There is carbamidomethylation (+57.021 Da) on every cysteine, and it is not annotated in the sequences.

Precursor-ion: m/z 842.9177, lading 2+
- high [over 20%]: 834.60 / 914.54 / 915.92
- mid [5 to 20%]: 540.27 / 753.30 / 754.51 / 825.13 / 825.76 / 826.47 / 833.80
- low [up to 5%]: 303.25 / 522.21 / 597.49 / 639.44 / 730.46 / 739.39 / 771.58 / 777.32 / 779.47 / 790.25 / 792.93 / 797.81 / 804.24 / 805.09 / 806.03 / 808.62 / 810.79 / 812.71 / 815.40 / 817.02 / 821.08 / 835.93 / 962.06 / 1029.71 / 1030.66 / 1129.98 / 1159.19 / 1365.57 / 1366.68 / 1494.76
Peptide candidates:
* QPTTEVDPTHFEKR | probable, 90%
Theoretical neutral mass: 1683.8216 Da
Error: -0.5 ppm
Explained intensity: 25%
Cleavages seen: 4 of 13
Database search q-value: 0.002
Protein match: Tyrosine-protein kinase JAK1 (Jak1, P52332)
Location: 859-872
Neutral mass: 1683.821 Da
Annotated peaks: {"303.25": "y_2+", "540.27": "b_5-NH3+", "639.44": "b_6-NH3+", "730.46": "y_12++", "753.30": "b_7-H2O+", "754.51": "b_7-NH3+", "771.58": "b_7+", "833.80": "precursor-H2O++", "914.54": "y_7+", "1029.71": "y_8+", "1365.57": "b_12-NH3+"}

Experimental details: Sample from Mus musculus. Experimental condition: strain: Neuro2A; material: cells; extract: anti-FLAG immunoprecipitate. Enzymatic digestion was performed using trypsin. The instrument used was LTQ Orbitrap. MS2 resolution: low (0.5 m/z tolerance).